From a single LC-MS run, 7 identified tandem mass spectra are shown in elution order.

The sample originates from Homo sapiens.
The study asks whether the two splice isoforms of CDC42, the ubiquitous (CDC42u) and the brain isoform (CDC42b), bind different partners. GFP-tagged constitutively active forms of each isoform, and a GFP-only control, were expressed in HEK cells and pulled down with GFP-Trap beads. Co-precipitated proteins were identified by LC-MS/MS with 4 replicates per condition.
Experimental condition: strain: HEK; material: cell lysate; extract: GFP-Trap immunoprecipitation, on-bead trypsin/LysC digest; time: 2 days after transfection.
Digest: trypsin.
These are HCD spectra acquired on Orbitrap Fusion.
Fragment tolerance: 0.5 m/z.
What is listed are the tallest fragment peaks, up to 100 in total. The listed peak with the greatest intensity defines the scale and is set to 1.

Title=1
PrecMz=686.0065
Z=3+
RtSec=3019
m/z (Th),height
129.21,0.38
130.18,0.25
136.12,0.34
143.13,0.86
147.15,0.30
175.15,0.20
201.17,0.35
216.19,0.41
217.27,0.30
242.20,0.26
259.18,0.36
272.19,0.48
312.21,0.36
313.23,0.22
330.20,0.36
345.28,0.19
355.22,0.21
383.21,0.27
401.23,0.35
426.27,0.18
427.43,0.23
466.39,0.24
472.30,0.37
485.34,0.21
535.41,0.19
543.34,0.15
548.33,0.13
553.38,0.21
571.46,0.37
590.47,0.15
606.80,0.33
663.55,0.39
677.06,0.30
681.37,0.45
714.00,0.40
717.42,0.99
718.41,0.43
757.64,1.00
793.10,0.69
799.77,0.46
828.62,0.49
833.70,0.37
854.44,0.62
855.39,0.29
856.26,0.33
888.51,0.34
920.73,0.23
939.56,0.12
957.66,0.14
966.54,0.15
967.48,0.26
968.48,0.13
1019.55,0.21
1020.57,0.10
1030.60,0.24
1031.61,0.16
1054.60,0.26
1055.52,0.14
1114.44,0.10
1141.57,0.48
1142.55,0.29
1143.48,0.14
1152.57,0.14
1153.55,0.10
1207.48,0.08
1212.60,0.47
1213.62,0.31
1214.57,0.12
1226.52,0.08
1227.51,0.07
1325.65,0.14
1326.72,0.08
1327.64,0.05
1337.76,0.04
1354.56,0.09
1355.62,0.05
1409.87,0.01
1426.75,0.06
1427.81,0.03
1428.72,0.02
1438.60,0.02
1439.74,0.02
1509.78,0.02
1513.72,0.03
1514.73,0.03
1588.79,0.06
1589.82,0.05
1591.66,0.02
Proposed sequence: AAEEAASTLASSIHPEQCIK (90%)
Protein: CLIP-associating protein 1 (CLASP1, Q7Z460)
Protein positions: 1406-1425
Species: Homo sapiens
Marked peaks: 147.15: y1, 717.42: y6, 854.44: y7, 967.48: y8, 1054.60: y9, 1141.57: y10, 571.46: y10(2+), 1212.60: y11, 606.80: y11(2+), 1325.65: y12, 663.55: y12(2+), 1426.75: y13, 714.00: y13(2+), 1513.72: y14, 757.64: y14(2+), 793.10: y15(2+), 828.62: y16(2+), 957.66: y18(2+), 143.13: b2, 272.19: b3, 401.23: b4, 472.30: b5, 543.34: b6, 129.21: y1-H2O, 242.20: y2-H2O, 345.28: y3-H2O, 383.21: b4-H2O, 718.41: y6 13C, 855.39: y7 13C, 968.48: y8 13C, 1055.52: y9 13C, 1142.55: y10 13C, 1213.62: y11 13C, 1326.72: y12 13C, 1427.81: y13 13C, 1514.73: y14 13C

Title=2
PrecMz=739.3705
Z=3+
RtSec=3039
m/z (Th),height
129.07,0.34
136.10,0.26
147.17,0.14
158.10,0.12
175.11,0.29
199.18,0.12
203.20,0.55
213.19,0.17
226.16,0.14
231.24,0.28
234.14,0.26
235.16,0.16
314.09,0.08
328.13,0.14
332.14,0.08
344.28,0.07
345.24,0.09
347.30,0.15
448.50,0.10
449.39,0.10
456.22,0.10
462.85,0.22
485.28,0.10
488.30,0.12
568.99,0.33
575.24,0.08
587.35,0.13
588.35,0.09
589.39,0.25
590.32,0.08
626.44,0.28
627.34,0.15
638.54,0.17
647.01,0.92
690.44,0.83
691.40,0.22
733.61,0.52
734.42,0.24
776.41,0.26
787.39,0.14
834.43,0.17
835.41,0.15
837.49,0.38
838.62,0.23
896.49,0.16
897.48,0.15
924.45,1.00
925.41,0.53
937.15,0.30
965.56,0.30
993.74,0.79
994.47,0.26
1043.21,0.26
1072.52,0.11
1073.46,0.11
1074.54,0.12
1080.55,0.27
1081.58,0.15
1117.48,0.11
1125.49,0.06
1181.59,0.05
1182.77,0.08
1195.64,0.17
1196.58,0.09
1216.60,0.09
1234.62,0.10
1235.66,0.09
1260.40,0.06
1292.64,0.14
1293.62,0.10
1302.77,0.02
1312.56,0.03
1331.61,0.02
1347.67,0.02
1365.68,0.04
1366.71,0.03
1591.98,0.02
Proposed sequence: MVLSRPCHPDDQFTTSILR (90%)
Protein: Integrator complex subunit 3 (INTS3, Q68E01)
Protein positions: 860-878
Species: Homo sapiens
Marked peaks: 175.11: y1, 488.30: y4, 589.39: y5, 690.44: y6, 837.49: y7, 965.56: y8, 1080.55: y9, 1195.64: y10, 1292.64: y11, 647.01: y11(2+), 937.15: y16(2+), 993.74: y17(2+), 1043.21: y18(2+), 231.24: b2, 344.28: b3, 587.35: b5, 787.39: b7, 924.45: b8, 462.85: b8(2+), 568.99: b10(2+), 626.44: b11(2+), 158.10: y1-NH3, 213.19: b2-H2O, 203.20: a2, 896.49: a8, 733.61: parent-H2O(3+), 590.32: y5 13C, 691.40: y6 13C, 838.62: y7 13C, 925.41: b8 13C, 1081.58: y9 13C, 1196.58: y10 13C, 1293.62: y11 13C

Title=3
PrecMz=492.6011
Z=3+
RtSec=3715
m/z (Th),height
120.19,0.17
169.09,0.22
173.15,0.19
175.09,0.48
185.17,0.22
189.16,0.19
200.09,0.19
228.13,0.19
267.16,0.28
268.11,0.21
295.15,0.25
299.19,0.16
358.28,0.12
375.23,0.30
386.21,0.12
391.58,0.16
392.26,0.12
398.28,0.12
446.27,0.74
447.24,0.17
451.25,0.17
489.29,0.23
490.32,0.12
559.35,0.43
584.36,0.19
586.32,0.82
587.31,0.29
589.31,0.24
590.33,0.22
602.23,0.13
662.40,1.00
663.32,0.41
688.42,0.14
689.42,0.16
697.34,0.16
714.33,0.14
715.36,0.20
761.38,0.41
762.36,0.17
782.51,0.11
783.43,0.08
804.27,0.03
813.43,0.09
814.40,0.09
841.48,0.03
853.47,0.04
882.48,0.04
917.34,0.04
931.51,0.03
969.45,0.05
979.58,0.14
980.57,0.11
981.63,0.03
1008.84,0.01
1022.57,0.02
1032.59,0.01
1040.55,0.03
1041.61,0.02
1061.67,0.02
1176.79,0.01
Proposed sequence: IGEGSTGIVCIATVR (90%)
Protein: Serine/threonine-protein kinase PAK 4 (PAK4, O96013)
Protein positions: 327-341
Species: Homo sapiens
Marked peaks: 175.09: y1, 375.23: y3, 446.27: y4, 559.35: y5, 662.40: y6, 761.38: y7, 931.51: y9, 1032.59: y10, 589.31: y12(2+), 602.23: b7, 715.36: b8, 814.40: b9, 917.34: b10, 697.34: b8-H2O, 358.28: b8(2+) or y3-NH3, 447.24: y4 13C, 663.32: y6 13C, 762.36: y7 13C

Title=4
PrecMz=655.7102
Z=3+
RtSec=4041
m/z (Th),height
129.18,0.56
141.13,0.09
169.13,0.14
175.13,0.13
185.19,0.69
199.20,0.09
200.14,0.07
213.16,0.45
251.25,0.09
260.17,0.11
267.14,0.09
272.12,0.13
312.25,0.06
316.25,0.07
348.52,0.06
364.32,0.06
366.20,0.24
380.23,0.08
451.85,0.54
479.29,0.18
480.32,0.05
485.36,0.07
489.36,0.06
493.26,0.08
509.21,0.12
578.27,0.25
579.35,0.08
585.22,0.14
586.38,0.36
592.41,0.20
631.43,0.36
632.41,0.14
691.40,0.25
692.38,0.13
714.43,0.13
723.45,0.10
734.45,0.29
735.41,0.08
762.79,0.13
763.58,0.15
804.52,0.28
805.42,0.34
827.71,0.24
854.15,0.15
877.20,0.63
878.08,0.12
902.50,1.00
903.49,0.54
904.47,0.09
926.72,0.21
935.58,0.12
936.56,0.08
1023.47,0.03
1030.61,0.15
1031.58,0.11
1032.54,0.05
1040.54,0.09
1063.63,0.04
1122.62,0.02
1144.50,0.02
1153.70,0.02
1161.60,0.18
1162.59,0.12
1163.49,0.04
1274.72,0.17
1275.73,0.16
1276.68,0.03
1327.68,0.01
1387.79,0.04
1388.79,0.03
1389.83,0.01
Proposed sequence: IVVEHIIMKPACPLFVR (90%)
Protein: Transmembrane protein 33 (TMEM33, P57088)
Protein positions: 213-229
Species: Homo sapiens
Marked peaks: 175.13: y1, 631.43: y5, 316.25: y5(2+), 734.45: y6, 805.42: y7, 902.50: y8, 451.85: y8(2+), 1030.61: y9, 1161.60: y10, 1274.72: y11, 1387.79: y12, 762.79: y13(2+), 509.21: y13(3+), 827.71: y14(2+), 877.20: y15(2+), 585.22: y15(3+), 926.72: y16(2+), 213.16: b2, 312.25: b3, 578.27: b5, 691.40: b6, 804.52: b7, 935.58: b8, 1063.63: b9, 185.19: a2, 579.35: b5 13C, 632.41: y5 13C, 692.38: b6 13C, 735.41: y6 13C, 903.49: y8 13C, 936.56: b8 13C, 1031.58: y9 13C, 1162.59: y10 13C, 1275.73: y11 13C, 1388.79: y12 13C

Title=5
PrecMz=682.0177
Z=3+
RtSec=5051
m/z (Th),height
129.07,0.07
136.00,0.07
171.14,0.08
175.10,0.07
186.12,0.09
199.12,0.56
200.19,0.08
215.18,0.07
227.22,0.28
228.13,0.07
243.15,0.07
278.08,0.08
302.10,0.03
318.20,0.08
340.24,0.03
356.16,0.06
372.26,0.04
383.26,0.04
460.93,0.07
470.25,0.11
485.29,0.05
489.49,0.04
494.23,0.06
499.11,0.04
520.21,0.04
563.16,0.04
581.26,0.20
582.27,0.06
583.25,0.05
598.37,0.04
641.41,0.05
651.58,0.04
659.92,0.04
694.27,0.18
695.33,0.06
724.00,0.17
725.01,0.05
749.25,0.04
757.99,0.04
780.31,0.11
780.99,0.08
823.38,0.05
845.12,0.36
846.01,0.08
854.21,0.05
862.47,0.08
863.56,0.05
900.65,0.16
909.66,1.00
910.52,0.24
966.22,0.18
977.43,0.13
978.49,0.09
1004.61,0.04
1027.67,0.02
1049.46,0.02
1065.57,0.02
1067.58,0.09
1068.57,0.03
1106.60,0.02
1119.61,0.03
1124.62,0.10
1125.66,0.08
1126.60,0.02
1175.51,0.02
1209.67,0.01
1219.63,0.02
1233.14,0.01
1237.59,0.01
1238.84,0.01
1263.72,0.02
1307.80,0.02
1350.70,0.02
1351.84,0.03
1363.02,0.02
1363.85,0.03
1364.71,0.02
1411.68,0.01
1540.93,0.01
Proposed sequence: LLEELLREAGPELSSECR (90%)
Protein: Rho guanine nucleotide exchange factor 40 (ARHGEF40, Q8TER5)
Protein positions: 1217-1234
Species: Homo sapiens
Marked peaks: 175.10: y1, 278.08: y2, 494.23: y4, 581.26: y5, 694.27: y6, 823.38: y7, 977.43: y9, 724.00: y13(2+), 780.31: y14(2+), 845.12: y15(2+), 909.66: y16(2+), 966.22: y17(2+), 227.22: b2, 356.16: b3, 485.29: b4, 598.37: b5, 1067.58: b9, 1124.62: b10, 1350.70: b12, 900.65: y16-H2O(2+), 1106.60: b10-H2O, 199.12: a2, 582.27: y5 13C, 695.33: y6 13C, 978.49: y9 13C, 1068.57: b9 13C, 1125.66: b10 13C

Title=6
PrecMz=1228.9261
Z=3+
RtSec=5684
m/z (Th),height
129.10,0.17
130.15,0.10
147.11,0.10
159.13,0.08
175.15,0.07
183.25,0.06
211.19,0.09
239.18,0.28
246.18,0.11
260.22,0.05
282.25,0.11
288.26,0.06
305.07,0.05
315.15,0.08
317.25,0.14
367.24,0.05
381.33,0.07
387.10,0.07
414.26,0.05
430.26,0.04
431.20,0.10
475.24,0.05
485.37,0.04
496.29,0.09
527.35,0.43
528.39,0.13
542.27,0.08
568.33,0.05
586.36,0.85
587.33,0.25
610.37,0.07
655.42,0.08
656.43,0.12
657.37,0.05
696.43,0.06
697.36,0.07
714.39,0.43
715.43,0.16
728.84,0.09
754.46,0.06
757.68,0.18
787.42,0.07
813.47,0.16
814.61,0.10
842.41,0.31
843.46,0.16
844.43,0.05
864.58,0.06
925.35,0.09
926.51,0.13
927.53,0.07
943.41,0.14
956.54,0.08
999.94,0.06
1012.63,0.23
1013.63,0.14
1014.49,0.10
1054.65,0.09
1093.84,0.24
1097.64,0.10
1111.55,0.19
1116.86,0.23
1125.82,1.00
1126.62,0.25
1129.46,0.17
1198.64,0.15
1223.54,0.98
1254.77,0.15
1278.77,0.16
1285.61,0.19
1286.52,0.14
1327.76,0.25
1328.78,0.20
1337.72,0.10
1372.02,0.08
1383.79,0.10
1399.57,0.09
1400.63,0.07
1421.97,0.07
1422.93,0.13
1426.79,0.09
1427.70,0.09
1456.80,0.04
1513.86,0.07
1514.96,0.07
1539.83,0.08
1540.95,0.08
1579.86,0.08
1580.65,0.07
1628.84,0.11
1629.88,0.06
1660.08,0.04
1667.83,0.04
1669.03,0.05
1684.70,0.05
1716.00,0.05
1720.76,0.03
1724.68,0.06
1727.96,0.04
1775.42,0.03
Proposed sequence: HTQENCETWGVNGETGTLVDMKELGIWEPLAVK (90%)
Protein: T-complex protein 1 subunit gamma (CCT3, P49368)
Protein positions: 470-502
Species: Homo sapiens
Marked peaks: 147.11: y1, 246.18: y2, 317.25: y3, 430.26: y4, 527.35: y5, 656.43: y6, 1012.63: y9, 1125.82: y10, 1254.77: y11, 1513.86: y13, 757.68: y13(2+), 1628.84: y14, 1727.96: y15, 864.58: y15(2+), 1278.77: y24(2+), 1372.02: y25(2+), 1660.08: y30(2+), 239.18: b2, 367.24: b3, 496.29: b4, 610.37: b5, 943.41: b8, 1129.46: b9, 1285.61: b11, 1399.57: b12, 728.84: b13(2+), 1579.86: b28(2+), 129.10: y1-H2O, 925.35: b8-H2O, 1111.55: b9-H2O, 211.19: a2, 842.41: b7 or y7, 159.13: Imm-W, 528.39: y5 13C, 657.37: y6 13C, 1013.63: y9 13C, 1286.52: b11 13C, 1400.63: b12 13C, 1629.88: y14 13C

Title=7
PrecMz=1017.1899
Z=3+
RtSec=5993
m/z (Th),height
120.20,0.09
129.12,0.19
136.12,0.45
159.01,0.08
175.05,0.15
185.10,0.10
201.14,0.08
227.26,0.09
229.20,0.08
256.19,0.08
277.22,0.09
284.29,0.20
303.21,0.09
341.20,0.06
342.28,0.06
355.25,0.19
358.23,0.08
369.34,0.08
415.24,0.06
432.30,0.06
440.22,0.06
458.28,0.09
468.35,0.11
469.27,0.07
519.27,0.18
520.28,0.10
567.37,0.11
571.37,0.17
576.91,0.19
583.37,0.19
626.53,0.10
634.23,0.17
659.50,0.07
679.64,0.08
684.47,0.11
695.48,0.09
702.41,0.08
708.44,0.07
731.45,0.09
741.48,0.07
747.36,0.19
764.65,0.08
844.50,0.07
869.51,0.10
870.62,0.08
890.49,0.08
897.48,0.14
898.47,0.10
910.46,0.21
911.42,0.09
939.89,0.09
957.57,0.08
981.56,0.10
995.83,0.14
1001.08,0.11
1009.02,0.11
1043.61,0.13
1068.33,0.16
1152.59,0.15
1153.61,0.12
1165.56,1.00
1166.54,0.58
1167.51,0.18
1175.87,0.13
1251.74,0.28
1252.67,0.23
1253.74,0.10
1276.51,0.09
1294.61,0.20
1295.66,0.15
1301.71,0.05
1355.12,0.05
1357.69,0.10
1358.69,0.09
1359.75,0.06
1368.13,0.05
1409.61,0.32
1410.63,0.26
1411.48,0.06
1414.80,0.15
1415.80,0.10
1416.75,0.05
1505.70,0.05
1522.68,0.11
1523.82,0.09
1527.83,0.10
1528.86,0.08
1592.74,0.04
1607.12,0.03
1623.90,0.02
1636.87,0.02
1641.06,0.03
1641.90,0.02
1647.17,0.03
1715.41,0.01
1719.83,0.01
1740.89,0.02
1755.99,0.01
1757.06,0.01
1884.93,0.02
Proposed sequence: VALALCLGKPADVYLIDEPSAYLDSEQR (90%)
Protein: ATP-binding cassette sub-family E member 1 (ABCE1, P61221)
Protein positions: 470-497
Species: Homo sapiens
Marked peaks: 175.05: y1, 303.21: y2, 432.30: y3, 519.27: y4, 634.23: y5, 747.36: y6, 910.46: y7, 981.56: y8, 1165.56: y10, 583.37: y10(2+), 1294.61: y11, 1409.61: y12, 1522.68: y13, 284.29: b3, 355.25: b4, 468.35: b5, 571.37: b6, 684.47: b7, 741.48: b8, 869.51: b9, 576.91: b12(2+), 1251.74: b13, 626.53: b13(2+), 1414.80: b14, 1527.83: b15, 764.65: b15(2+), 1641.06: b16, 1755.99: b17, 1884.93: b18, 415.24: y3-NH3, 1276.51: y11-H2O, 1505.70: y13-NH3, 1623.90: b16-NH3, 256.19: a3, 1152.59: b12 or b22(2+), 136.12: Imm-Y, 911.42: y7 13C, 1166.54: y10 13C, 1252.67: b13 13C, 1295.66: y11 13C, 1410.63: y12 13C, 1415.80: b14 13C, 1523.82: y13 13C, 1528.86: b15 13C, 1641.90: b16 13C, 1757.06: b17 13C